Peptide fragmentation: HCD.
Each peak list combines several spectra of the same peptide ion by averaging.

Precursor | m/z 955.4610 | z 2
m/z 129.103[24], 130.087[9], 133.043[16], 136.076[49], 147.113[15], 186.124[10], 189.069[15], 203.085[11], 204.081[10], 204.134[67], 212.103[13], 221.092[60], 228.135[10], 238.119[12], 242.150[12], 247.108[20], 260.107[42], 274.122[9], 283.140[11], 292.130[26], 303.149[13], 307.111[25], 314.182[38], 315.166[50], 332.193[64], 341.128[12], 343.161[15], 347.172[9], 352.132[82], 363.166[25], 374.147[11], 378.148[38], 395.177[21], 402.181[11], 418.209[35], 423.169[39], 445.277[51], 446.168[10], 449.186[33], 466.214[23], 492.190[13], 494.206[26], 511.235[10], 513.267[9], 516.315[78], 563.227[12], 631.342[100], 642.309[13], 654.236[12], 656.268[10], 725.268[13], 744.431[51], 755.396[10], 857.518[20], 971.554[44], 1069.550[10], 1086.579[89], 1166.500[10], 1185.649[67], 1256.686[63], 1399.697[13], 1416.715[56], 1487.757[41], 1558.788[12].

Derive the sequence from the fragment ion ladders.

The precursor, m/z 955.4610 with charge state 2+, has neutral mass 1908.907 Da.

y series (read from the C-terminus; start 19.018, water plus a proton):
y1 147.113: +128.095 = K
y2 204.134: +57.021 = G
y3 332.193: +128.059 = Q
y4 445.277: +113.084 = L/I
y5 516.315: +71.038 = A
y6 631.342: +115.027 = a gap consistent with D
y7 744.431: +113.089 = L/I
y8 857.518: +113.087 = L/I
y9 971.554: +114.036 = N
y10 1086.579: +115.025 = D
y11 1185.649: +99.070 = V
y12 1256.686: +71.037 = A
y 1416.715: +160.029 = tentatively C + G, order unknown
y 1487.757: +71.042 = A
y 1558.788: +71.031 = A
The whole peptide (MH+) lies 351.13 above the last y ion, matching an unassigned stretch

From the N-terminus, the b series, with one proton (1.007) as its origin:
b2 221.092: +220.085 = tentatively G + Y, order unknown
b3 352.132: +131.040 = M
b4 423.169: +71.037 = A
b5 494.206: +71.037 = A
b 654.236: +160.030 = tentatively C + G, order unknown
b 725.268: +71.032 = A
b 1166.500: +441.232 = an unassigned stretch

Sequence with mass gaps: [220.085 Da]MAA[160.030 Da]AVDNLL[115.027 Da]ALQGK. L stands for leucine or isoleucine, which have the same mass.

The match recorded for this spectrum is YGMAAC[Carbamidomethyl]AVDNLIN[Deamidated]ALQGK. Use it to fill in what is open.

YG accounts for the 220.085 gap (calc. 220.085).
C[Carbamidomethyl] accounts for the 160.030 gap (calc. 160.031).
N[Deamidated] accounts for the 115.027 gap (calc. 115.027).
Whole peptide: calculated 1908.907 Da, measured 1908.907.

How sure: 99%
Fragment assignments: y1-H2O (129.103); y1-NH3 (130.087); C(cam) immonium (133.043); Y immonium (136.076); y1 (147.113); y2-H2O (186.124); GM internal (189.069); MA internal (203.085); y2 (204.134); b2 (221.092); NL internal (228.135); LQ internal (242.150); GMA internal (260.107); MAA internal (274.122); y3-H2O (314.182); y3-NH3 (315.166); y3 (332.193); DNL internal (343.161); b3 (352.132); AAC[Carbamidomethyl]A internal (374.147); a4 (395.177); AC[Carbamidomethyl]AV internal (402.181); b4 (423.169); y4 (445.277); C[Carbamidomethyl]AVD internal (446.168); a5 (466.214); b5 (494.206); y5 (516.315); y6 (631.342); b6 (654.236); b7 (725.268); y7 (744.431); y8 (857.518); y9 (971.554); y10-NH3 (1069.550); y10 (1086.579); b11 (1166.500); y11 (1185.649); y12 (1256.686); y13-NH3 (1399.697); y13 (1416.715); y14 (1487.757); y15 (1558.788)